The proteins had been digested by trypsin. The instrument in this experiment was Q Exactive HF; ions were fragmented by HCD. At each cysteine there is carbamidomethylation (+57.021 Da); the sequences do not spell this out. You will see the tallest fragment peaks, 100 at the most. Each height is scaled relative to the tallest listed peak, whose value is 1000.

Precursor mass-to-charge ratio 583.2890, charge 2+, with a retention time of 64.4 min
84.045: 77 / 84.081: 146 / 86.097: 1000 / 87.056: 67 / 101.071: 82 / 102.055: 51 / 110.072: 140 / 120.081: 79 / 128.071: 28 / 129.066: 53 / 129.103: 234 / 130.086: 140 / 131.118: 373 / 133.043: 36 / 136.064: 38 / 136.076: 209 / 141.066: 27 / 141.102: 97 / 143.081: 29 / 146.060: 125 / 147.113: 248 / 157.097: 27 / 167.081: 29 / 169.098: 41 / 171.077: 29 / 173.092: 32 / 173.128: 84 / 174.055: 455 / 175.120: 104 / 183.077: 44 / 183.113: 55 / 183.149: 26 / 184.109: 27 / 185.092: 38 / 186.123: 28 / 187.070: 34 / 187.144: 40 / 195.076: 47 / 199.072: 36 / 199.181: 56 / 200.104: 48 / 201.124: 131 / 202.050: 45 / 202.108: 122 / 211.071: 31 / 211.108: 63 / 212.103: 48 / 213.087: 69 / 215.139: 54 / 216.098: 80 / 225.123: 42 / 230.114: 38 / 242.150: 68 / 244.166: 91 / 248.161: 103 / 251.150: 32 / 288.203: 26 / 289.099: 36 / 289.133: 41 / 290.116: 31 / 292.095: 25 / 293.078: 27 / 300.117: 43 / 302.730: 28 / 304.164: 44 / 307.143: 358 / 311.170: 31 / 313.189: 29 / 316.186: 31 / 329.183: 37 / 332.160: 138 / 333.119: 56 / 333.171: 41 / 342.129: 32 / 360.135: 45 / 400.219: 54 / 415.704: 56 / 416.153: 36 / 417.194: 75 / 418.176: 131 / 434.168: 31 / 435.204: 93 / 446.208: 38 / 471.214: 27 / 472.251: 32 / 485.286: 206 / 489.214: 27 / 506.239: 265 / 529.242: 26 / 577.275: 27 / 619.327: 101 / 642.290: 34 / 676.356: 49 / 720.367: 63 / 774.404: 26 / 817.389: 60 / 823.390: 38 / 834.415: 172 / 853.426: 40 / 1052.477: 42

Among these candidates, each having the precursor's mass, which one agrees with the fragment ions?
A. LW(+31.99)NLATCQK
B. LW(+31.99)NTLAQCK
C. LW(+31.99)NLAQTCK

Answer: B
Matches (b and y ions) = 7 for A, 10 for B and 7 for C.

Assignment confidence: 90%
Assigned peaks:
84.05 → Q-NH3 immonium
84.08 → K-NH3 immonium
86.10 → L/I immonium
87.06 → N immonium
101.07 → Q immonium
129.10 → y1-H2O+
130.09 → y1-NH3+
133.04 → C(cam) immonium
147.11 → y1+
289.13 → y2-H2O+
290.12 → y2-NH3+
304.16 → a2+
307.14 → y2+
311.17 → int(NTL-H2O)
313.19 → int(LAQ)
329.18 → int(NTL)
332.16 → b2+
360.14 → int(AQC)
400.22 → int(NTLA)
416.15 → int(W(+31.99)NT-H2O)
417.19 → y3-H2O+
418.18 → y3-NH3+
434.17 → int(W(+31.99)NT)
435.20 → y3+
446.21 → b3+
489.21 → y4-NH3+
506.24 → y4+
529.24 → b4-H2O+
619.33 → y5+
720.37 → y6+
817.39 → y7-NH3+
834.42 → y7+
1052.48 → y8+